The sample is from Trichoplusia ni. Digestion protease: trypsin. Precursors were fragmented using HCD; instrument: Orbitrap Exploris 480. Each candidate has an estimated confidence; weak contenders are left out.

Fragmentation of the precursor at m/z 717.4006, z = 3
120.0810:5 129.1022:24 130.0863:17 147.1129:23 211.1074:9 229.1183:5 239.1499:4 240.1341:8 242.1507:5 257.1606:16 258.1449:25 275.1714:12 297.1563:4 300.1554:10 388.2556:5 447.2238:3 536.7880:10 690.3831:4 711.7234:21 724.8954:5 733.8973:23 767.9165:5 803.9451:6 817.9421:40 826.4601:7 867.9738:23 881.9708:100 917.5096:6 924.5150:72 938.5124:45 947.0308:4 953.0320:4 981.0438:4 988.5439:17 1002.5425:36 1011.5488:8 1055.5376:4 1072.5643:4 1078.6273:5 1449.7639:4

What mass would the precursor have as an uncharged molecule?
The calculation (m/z − 1.00728) × 3 returns 2149.180 Da.

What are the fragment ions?
147.1129 y1; 275.1714 y2; 388.2556 y3; 1078.6273 y10; 229.1183 b2; 300.1554 b3; 447.2238 b4; 1072.5643 b10; 536.7880 b10++; 690.3831 b13++; 733.8973 b14++; 817.9421 b16++; 881.9708 b17++; 938.5124 b18++; 1002.5425 b19++; 129.1022 y1-H2O; 130.0863 y1-NH3; 257.1606 y2-H2O; 258.1449 y2-NH3; 917.5096 y17-NH3++; 953.0320 y18-NH3++; 211.1074 b2-H2O; 1055.5376 b10-NH3; 1449.7639 b14-NH3; 724.8954 b14-H2O++; 711.7234 prec-NH3+++; 242.1507 int. QI; 297.1563 int. PAQ; 120.0810 immonium F

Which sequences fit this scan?
[+42.0106]-SVAFAARGNRPPLSPAQIQK [99%]

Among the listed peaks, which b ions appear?
b2, b3, b4, b10, b13, b14, b16, b17, b18 and b19.

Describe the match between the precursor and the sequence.
The expected m/z is 717.3991, making the error +2.0 ppm.

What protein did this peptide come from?
Proline-rich protein 2-like (LOC113493291, A0A7E5VFD5), residues 2 to 21.